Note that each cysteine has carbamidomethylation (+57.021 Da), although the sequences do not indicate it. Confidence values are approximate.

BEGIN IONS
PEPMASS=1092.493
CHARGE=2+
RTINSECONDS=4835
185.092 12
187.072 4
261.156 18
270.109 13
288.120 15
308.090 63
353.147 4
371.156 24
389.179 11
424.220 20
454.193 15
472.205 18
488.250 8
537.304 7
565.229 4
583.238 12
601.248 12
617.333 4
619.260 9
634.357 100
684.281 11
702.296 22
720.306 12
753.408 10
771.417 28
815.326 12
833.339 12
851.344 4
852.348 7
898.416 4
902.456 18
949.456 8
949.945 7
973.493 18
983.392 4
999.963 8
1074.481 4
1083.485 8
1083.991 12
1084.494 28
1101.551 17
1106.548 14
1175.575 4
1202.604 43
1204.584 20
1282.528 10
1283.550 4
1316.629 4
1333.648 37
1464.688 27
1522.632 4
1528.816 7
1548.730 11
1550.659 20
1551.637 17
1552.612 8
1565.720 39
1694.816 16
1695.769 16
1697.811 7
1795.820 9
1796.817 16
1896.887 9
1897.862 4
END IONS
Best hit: DATTTETMMTQAMHPLYNK
Est. probability: 0.99
Intensity explained: 65%
Neutral mass: 2182.971 Da
Stretches of unproven order: D1-A2, T5-E6, N18-K19
Fragment assignments:
187.072	b2
261.156	y2
270.109	b3-H2O
288.120	b3
371.156	b4-H2O
424.220	y3
472.205	b5-H2O
488.250	internal PLYN
537.304	y4
601.248	b6-H2O
617.333	y5-NH3
619.260	b6
634.357	y5
702.296	b7-H2O
720.306	b7
771.417	y6
833.339	b8-H2O
851.344	b8
898.416	y15++
902.456	y7
973.493	y8
1083.485	precursor-H2O++
1083.991	precursor-NH3++
1084.494	precursor-NH3++ M+1
1101.551	y9
1202.604	y10
1282.528	b12
1316.629	y11-NH3
1333.648	y11
1464.688	y12
1565.720	y13
1795.820	y15
1796.817	y15 M+1
1896.887	y16

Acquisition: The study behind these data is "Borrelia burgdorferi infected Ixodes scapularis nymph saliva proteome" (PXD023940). Sample conditions: organism: Ixodes scapularis; material: saliva. Proteins were proteolysed with trypsin. Spectra were acquired on Q Exactive.